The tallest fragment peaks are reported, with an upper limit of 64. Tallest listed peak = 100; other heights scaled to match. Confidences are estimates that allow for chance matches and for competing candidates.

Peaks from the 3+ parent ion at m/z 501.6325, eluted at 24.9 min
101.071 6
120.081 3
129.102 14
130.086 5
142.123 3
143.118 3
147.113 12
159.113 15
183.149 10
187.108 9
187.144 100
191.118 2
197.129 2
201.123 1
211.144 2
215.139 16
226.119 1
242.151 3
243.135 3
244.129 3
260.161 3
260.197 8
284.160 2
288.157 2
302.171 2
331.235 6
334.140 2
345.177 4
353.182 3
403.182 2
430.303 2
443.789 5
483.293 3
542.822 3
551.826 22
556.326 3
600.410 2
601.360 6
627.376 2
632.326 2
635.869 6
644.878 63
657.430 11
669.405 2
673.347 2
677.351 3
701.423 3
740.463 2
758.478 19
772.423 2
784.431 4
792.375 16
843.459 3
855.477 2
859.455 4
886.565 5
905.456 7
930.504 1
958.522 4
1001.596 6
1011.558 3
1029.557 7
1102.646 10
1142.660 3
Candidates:
1) TISVTDKTGGLVAIK [99%]
Modified residues: none; Mass error: +2.7 ppm; Bonds covered: 13 of 14; Species: Cellulophaga lytica; Precursor neutral mass: 1501.876 Da
Ions assigned: 187.144 = a2 | 644.878 = y13++ | 551.826 = y11++ | 758.478 = y8 | 215.139 = b2 | 159.113 = int SV-CO | 129.102 = y1-H2O | 147.113 = y1 | 657.430 = y7 | 1102.646 = y11 | 187.108 = int SV | 260.197 = y2 | 331.235 = y3 | 601.360 = y12++ | 635.869 = y13-H2O++ | 1001.596 = y10 | 443.789 = y9++ | 886.565 = y9 | 130.086 = y1-NH3 | 345.177 = int TDK | 542.822 = y11-H2O++ | 244.129 = int DK | 701.423 = y14++ | 302.171 = b3 | 600.410 = y6 | 430.303 = y4 | 288.157 = int SVT | 740.463 = y8-H2O | 197.129 = b2-H2O | 403.182 = int SVTD | 284.160 = b3-H2O | 201.123 = int IS

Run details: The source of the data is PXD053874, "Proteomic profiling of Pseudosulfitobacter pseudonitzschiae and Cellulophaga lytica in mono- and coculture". Species listed for the study: Cellulophaga lytica and Pseudosulfitobacter pseudonitzschiae. Conditions of this sample: material: cells from agar colonies; medium: RMAR agar (1.2% agar). The proteins had been digested by trypsin. Instrument: Orbitrap Exploris 480 (fragmentation by HCD).